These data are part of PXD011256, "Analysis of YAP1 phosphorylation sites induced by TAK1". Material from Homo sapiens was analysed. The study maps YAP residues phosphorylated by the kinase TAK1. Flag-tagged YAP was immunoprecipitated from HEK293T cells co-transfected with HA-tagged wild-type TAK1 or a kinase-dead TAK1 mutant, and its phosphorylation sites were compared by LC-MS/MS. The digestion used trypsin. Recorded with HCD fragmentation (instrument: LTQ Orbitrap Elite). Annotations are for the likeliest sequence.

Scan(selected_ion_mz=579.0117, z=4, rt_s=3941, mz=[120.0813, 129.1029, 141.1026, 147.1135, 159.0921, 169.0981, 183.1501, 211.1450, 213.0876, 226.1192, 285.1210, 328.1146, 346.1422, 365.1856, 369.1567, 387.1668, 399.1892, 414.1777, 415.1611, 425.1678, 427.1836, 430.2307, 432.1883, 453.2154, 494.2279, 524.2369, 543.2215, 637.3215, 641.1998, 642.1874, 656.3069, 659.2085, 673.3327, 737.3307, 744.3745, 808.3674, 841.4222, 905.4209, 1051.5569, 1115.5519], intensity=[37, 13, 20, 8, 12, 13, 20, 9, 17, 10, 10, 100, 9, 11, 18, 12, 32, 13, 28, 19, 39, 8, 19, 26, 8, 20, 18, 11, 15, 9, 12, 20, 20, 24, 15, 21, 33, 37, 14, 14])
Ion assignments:
120.0813  Imm-F
129.1029  y1-H2O
147.1135  y1
159.0921  Imm-W
226.1192  PAG internal
285.1210  b3-H3PO4
328.1146  PDD internal
365.1856  y3
427.1836  PDDV internal
430.2307  y4-CH4SO
432.1883  b4-H3PO4
453.2154  y8++
494.2279  y4
524.2369  PDDVP internal
637.3215  PDDVPL internal
641.1998  b5-H2O
642.1874  b5-NH3
659.2085  b5
673.3327  y6-CH4SO
737.3307  y6
808.3674  y7
841.4222  y8-CH4SO
905.4209  y8
1051.5569  y10-CH4SO
1115.5519  y10
Candidate: QS[+79.9663]SFEIPDDVPLPAGWEM[+15.9949]AK
Match confidence: 0.55
Also possible: QSS[+79.9663]FEIPDDVPLPAGWEM[+15.9949]AK, 0.40
The fragments leave the site open.
Taxon: Homo sapiens
Observed mass: 2312.018 Da